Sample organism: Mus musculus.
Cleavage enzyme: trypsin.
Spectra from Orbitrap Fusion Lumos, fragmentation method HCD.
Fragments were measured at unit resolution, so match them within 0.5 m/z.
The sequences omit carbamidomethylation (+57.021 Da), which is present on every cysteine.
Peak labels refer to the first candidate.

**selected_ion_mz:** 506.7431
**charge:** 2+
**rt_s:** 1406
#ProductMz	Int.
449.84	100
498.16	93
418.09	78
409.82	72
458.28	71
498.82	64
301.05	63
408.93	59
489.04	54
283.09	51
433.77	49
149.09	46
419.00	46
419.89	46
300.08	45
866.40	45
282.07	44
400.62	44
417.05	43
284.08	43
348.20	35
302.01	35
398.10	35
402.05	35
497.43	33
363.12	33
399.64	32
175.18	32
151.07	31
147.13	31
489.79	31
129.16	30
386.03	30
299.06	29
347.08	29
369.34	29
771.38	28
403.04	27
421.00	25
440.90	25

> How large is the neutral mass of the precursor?
The neutral mass is 1011.472 Da, from (m/z − 1.00728) × 2.

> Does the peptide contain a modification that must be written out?
No modifications to list.

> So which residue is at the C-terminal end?
Residue: lysine (K).

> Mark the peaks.
y1 147.13, y3 347.08, b6++ 369.34, b7 866.40, y1-H2O 129.16, precursor-H2O++ 498.16

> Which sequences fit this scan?
HRDQEAEK 0.95

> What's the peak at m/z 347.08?
The ion at m/z 347.08 is y3, corresponding to the last 3 residues (AEK), charge 1+.